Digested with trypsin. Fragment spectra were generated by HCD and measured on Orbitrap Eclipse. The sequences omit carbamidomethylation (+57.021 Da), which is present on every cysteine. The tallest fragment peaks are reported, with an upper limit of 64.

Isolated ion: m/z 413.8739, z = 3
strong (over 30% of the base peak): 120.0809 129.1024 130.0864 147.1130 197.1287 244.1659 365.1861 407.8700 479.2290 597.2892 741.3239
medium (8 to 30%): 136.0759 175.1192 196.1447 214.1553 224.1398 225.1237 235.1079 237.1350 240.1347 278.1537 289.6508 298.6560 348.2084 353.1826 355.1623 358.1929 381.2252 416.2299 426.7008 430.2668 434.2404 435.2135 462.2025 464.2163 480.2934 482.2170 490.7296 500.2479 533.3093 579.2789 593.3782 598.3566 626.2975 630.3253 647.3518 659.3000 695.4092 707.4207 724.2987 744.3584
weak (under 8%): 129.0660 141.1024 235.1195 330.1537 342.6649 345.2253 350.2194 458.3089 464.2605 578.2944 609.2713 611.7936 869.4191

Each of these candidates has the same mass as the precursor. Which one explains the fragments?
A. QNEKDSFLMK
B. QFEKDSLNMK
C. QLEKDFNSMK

C, namely QLEKDFNSMK. Matching b and y ions: 3 for A, 2 for B and 8 for C.

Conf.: 99%
Ion assignments: 120.08 -> imm F; 129.10 -> y1-H2O; 130.09 -> y1-NH3; 147.11 -> y1; 214.16 -> a2; 224.14 -> b2-H2O; 225.12 -> b2-NH3; 278.15 -> y2; 298.66 -> b5-H2O²⁺; 353.18 -> b3-H2O; 365.19 -> y3; 407.87 -> prec-H2O³⁺; 426.70 -> y7-NH3²⁺; 435.21 -> y7²⁺; 462.20 -> y4-NH3; 479.23 -> y4; 490.73 -> y8-H2O²⁺; 597.29 -> b5-NH3; 609.27 -> y5-NH3; 626.30 -> y5; 724.30 -> y6-NH3; 741.32 -> y6; 744.36 -> b6-NH3; 869.42 -> y7